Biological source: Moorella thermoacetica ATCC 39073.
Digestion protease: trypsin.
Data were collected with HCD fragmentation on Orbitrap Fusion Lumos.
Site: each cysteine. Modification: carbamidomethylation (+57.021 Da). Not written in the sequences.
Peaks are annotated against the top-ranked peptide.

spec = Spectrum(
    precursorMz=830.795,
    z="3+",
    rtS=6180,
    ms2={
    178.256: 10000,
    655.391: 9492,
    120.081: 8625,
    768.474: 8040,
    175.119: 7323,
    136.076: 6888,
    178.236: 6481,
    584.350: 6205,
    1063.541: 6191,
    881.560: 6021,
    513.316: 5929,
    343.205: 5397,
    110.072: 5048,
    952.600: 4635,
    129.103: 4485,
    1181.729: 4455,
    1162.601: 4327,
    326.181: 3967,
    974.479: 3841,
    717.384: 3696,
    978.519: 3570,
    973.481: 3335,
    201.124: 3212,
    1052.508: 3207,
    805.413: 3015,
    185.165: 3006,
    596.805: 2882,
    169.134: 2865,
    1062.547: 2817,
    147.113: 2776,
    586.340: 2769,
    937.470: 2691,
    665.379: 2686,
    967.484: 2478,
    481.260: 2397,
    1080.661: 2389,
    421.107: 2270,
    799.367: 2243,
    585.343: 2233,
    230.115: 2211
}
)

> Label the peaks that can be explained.
110.072: Imm-H | 120.081: Imm-F | 169.134: a2 | 175.119: y1 | 201.124: int TV | 230.115: int TQ | 326.181: y3-NH3 | 343.205: y3 | 481.260: b4 | 513.316: y5 | 584.350: y6 | 596.805: b11-H2O 2+ | 655.391: y7 | 665.379: b6 | 768.474: y8 | 805.413: b15 2+ | 881.560: y9 | 952.600: y10 | 978.519: b9 | 1080.661: y11

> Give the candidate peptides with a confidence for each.
PVHFLAGQQMTVTQALLAAGIPAR (secure, 99%)

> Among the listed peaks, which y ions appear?
y1, y3, y5, y6, y7, y8, y9, y10 and y11.